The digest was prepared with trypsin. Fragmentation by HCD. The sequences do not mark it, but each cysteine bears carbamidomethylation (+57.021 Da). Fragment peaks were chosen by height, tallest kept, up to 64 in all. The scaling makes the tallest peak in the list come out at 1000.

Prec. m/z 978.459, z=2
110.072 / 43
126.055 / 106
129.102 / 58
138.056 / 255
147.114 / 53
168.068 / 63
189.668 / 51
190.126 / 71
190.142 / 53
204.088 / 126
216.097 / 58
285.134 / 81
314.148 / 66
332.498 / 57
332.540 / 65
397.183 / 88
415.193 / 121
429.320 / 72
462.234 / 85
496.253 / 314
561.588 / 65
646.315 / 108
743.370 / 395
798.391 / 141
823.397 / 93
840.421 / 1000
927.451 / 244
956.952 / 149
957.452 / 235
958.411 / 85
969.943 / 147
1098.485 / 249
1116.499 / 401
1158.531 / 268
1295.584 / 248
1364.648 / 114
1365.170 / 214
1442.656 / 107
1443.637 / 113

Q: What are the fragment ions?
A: immonium H = 110.072, y1-18 = 129.102, y1 = 147.114, internal NT = 216.097, internal FH = 285.134, b3 = 314.148, b4-18 = 397.183, b4 = 415.193, y4 = 462.234, b5-18 = 496.253, y6 = 646.315, y7 = 743.370, b7 = 798.391, y8-17 = 823.397, y8 = 840.421, y9 = 927.451, b8 = 958.411, p-17^2 = 969.943, b10-18 = 1098.485, b10 = 1116.499, y11 = 1158.531, y12 = 1295.584, y13 = 1442.656

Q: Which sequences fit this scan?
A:
1. (carb)-GVNTVFHCASPPPSSNNK - 99%

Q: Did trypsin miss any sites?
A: Missed sites: 0.